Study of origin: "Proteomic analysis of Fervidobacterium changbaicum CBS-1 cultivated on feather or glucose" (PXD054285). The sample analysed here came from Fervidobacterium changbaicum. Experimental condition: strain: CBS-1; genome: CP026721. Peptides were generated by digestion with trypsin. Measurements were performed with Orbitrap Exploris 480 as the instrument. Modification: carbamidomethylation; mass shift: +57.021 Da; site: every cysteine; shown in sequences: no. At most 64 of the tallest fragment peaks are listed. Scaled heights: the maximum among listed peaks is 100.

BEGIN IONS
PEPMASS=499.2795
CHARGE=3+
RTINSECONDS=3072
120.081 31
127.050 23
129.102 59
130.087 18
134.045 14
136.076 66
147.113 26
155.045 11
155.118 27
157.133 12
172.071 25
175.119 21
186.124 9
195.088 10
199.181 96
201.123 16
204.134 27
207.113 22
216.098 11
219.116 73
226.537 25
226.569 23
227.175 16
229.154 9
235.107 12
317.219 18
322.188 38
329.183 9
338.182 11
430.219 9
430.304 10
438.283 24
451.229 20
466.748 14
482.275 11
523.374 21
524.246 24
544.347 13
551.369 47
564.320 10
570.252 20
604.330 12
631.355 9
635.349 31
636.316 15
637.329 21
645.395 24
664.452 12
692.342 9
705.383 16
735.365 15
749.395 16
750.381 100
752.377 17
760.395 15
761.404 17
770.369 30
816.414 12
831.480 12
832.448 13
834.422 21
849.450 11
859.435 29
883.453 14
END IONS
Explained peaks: y1-H2O at 129.102, y1-NH3 at 130.087, y1 at 147.113, b2-NH3 at 155.045, b2 at 172.071, y2-H2O at 186.124, y2 at 204.134, y3 at 317.219, b4-H2O at 338.182, y4 at 430.304, y5 at 544.347, y6 at 645.395, b8 at 752.377, y8 at 831.480, b9-NH3 at 834.422
Peptide matches:
1) GNAIHTASVTNLLGK - 0.99
Intensity explained: 21%; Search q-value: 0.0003; From protein: L-threonine 3-dehydrogenase (CBS1_05695, A0ABX5QUQ6); Cleavage: one end was not made by the enzyme; Order taken from the database: G1-N2, A3-A7